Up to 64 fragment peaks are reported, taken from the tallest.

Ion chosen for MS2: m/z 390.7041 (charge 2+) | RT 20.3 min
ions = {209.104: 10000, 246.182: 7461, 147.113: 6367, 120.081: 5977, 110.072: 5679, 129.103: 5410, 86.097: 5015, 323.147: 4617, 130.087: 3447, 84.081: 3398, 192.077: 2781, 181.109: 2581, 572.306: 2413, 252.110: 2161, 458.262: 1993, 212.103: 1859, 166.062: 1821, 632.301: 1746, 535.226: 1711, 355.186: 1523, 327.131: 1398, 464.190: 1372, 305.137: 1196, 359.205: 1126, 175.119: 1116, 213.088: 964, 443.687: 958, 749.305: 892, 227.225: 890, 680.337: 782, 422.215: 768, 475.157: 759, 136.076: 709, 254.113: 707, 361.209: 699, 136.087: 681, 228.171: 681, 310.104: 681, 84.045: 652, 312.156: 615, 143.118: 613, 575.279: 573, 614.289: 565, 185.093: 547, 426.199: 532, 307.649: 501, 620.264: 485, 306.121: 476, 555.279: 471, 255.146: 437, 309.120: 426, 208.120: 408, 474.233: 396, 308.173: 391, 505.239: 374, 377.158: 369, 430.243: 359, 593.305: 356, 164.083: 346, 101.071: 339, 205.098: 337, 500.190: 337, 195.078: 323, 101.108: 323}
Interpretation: AHNPDVK
Certainty: very high
Modified residues: none
Molecular formula: C33H53N11O11
Precursor error: +1.3 ppm
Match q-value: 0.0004
Observed mass: 779.394 Da
Cleavage: one end was not made by the enzyme
Interpreted peaks: imm(K-NH3) 84.081, imm(K) 101.108, imm(H) 110.072, y1-H2O 129.103, y1-NH3 130.087, y1 147.113, a2 181.109, int. PD-CO 185.093, b2 209.104, int. NP 212.103, int. PD 213.088, y2-H2O 228.171, y2 246.182, int. HN 252.110, b3-H2O 305.137, b3-NH3 306.121, int. PDV 312.156, b3 323.147, int. NPD 327.131, y6 2+ 355.186, y3 361.209, int. NPDV 426.199, y4 458.262, int. HNPD 464.190, b5 535.226, y5-NH3 555.279, y5 572.306

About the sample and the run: Biological source: Danio rerio. Proteolytic enzyme: trypsin. Note that fragmentation was by HCD.